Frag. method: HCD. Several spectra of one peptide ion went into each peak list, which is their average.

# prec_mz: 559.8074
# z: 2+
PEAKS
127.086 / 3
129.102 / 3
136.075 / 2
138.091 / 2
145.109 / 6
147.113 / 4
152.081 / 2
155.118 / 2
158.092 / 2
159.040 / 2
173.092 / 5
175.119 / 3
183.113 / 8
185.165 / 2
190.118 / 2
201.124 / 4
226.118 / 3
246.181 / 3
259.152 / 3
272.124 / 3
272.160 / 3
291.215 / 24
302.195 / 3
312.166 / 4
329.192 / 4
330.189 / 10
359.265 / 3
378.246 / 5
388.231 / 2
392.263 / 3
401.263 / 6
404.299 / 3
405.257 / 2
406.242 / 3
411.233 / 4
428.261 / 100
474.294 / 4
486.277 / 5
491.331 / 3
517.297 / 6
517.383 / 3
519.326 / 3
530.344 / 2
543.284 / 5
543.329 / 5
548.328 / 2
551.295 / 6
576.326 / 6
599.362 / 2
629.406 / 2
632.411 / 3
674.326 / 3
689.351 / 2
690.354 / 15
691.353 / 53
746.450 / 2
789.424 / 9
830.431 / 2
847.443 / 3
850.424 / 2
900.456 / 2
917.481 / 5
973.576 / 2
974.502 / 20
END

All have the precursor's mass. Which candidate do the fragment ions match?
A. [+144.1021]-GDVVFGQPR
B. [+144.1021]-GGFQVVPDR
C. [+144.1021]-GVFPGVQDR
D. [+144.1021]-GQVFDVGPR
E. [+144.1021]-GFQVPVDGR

It is D, [+144.1021]-GQVFDVGPR. How many b and y ions does each candidate match? 3 for A, 4 for B, 2 for C, 11 for D and 4 for E.

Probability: 99%
Fragment ions: y1 at 175.119, y3 at 329.192, y4 at 428.261, y5 at 543.284, y6 at 690.354, y7 at 789.424, y8 at 917.481, b2 at 330.189, b4 at 576.326, b5 at 691.353, b7 at 847.443, y1-NH3 at 158.092, y3-NH3 at 312.166, y8-NH3 at 900.456, b5-NH3 at 674.326, a2 at 302.195, a3 at 401.263, a4 at 548.328, precursor-NH3^2 at 551.295, internal DVG at 272.124, tag ion at 145.109